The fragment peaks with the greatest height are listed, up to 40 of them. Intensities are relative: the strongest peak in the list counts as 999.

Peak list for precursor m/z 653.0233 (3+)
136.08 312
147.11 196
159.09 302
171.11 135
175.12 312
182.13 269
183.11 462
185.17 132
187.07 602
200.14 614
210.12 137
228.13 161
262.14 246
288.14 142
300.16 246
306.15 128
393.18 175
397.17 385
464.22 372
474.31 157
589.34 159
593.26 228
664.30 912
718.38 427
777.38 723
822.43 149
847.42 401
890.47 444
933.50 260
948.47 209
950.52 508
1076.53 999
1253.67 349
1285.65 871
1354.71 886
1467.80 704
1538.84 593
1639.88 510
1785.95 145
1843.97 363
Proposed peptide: LGFTALTTTTPYVYRPR, probability 0.99
PTMs: none; Molecular formula: C91H141N23O25; Calculated monoisotopic mass: 1956.0469 Da; Precursor mass error: +0.6 ppm; Bond coverage: 9 of 16; Protein's organism: Streptomyces rimosus; Neutral mass: 1956.048 Da; Residues the ladder does not order: P11-P16
Peaks accounted for: 1354.71 [y(11)]; 1467.80 [y(12)]; 1538.84 [y(13)]; 1639.88 [y(14)]; 950.52 [y(7)]; 1843.97 [y(16)]; 1253.67 [y(10)]; 175.12 [y(1)]; 136.08 [imm Y]; 933.50 [y(7)-NH3]; 300.16 [internal TTP]; 288.14 [internal GFT-H2O]; 171.11 [b(2)]; 306.15 [internal GFT]

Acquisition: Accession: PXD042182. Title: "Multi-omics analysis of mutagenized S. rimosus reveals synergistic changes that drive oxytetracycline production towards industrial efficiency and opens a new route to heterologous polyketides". The origin of the sample is Streptomyces rimosus subsp. rimosus. Conditions of this sample: material: cells. Digested with trypsin. Analysis was carried out on Q Exactive HF. The peak lists were processed by MaxQuant, which moves fragments of known charge to their 1+ m/z.